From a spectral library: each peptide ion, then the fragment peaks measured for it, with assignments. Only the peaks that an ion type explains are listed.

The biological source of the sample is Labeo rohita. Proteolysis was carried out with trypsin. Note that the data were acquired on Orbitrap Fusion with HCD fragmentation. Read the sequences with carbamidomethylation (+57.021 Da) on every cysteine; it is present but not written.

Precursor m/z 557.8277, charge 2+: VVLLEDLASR
	171.148 / 72.3 "a2"
	175.118 / 10.5 "y1"
	185.164 / 5.0 "int(VL-CO)"
	199.143 / 63.5 "b2"
	199.179 / 20.1 "int(LL-CO)"
	201.122 / 10.2 "int(DL-CO)"
	213.159 / 5.7 "int(VL)"
	215.137 / 3.1 "int(LE-CO)"
	227.174 / 9.8 "int(LL)"
	229.117 / 6.0 "int(DL)"
	243.133 / 3.4 "int(LE)"
	262.150 / 5.5 "y2"
	312.227 / 23.1 "b3"
	333.186 / 4.7 "y3"
	358.159 / 3.6 "int(LED)"
	446.270 / 17.8 "y4"
	561.296 / 23.3 "y5"
	672.328 / 3.1 "y6-H2O"
	690.337 / 67.2 "y6"
	803.420 / 65.4 "y7"
	916.503 / 100.0 "y8"
	1015.565 / 8.5 "y9"
ID confidence: almost certain, 99%